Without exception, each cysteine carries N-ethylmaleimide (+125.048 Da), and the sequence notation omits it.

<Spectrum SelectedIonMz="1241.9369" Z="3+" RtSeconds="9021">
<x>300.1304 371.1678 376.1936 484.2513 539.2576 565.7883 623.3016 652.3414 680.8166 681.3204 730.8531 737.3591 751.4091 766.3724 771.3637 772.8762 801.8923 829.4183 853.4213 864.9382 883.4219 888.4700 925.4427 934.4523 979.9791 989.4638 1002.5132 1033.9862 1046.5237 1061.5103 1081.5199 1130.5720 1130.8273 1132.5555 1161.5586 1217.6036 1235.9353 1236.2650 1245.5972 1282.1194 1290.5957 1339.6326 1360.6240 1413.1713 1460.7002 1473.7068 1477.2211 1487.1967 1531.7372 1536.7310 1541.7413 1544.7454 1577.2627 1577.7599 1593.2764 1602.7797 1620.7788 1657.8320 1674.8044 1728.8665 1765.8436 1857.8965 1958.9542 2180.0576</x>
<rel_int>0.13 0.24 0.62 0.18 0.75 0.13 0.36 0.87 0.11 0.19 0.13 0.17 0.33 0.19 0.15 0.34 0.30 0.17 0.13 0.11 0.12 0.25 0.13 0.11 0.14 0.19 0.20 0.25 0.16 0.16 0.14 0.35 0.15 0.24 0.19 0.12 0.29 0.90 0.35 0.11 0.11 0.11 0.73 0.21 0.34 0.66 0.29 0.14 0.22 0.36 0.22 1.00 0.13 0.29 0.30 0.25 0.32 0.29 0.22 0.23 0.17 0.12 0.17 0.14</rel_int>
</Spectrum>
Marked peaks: 376.1936 y3+ +SNR, 539.2576 y4+ +Y, 652.3414 y5+ +L, 751.4091 y6+ +V, 888.4700 y7+ +H, 1002.5132 y8+ +N, 1130.5720 y9+ +Q, 565.7883 y9++, 1245.5972 y10+ +D, 623.3016 y10++, 1360.6240 y11+ +D, 680.8166 y11++, 1473.7068 y12+ +L, 737.3591 y12++, 1544.7454 y13+ +A, 772.8762 y13++, 1657.8320 y14+ +I, 829.4183 y14++, 1728.8665 y15+ +A, 864.9382 y15++, 1857.8965 y16+ +E, 1958.9542 y17+ +T, 979.9791 y17++, 1061.5103 y18++ +Y, 1132.5555 y20++ +AA, 1217.6036 y22++ +AV, 1282.1194 y23++ +E, 1339.6326 y24++ +D, 1413.1713 y25++ +F, 1477.2211 y26++ +K, 1541.7413 y27++ +E, 1577.2627 y28++ +A, 1620.7788 y29++ +S, 300.1304 b3+ +GNQ, 371.1678 b4+ +A, 484.2513 b5+ +L, 771.3637 b8+ +SAE, 1046.5237 b10+ +KF, 1161.5586 b11+ +D, 1290.5957 b12+ +E, 681.3204 b13++ +A, 1460.7002 b14+ +V, 730.8531 b14++, 1531.7372 b15+ +A, 766.3724 b15++, 1602.7797 b16+ +A, 801.8923 b16++, 1765.8436 b17+ +Y, 883.4219 b17++, 1033.9862 b20++ +TEA, 2180.0576 b21+ +I, 1487.1967 b28++, 1536.7310 b29++ +V, 1593.2764 b30++ +L, 1674.8044 b31++ +Y, 925.4427 b18-NH3++, 989.4638 b19-H2O++, 1081.5199 b21-H2O++, 1235.9353 precursor-H2O+++, 1236.2650 precursor-NH3+++, 1577.7599 y28++ isotope
Call: GNQALSAEKFDEAVAAYTEAIALDDQNHVLYSNR
Match confidence: very strong, 99%
Mods: none; Chemical formula: C161H247N45O57; Calculated monoisotopic mass: 3722.7812 Da; Precursor mass error: +2.0 ppm; Explained intensity: 98%; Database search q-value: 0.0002; Observed mass: 3722.789 Da

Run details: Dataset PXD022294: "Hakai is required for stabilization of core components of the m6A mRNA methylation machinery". Species of origin: Drosophila melanogaster. Recorded for this sample: strain: S2R+; material: cells; silac mix: Hakai knockdown (heavy) vs lacZ control knockdown (light), forward. The proteins underwent trypsin digestion. MS/MS on Q Exactive Plus, fragmentation by HCD.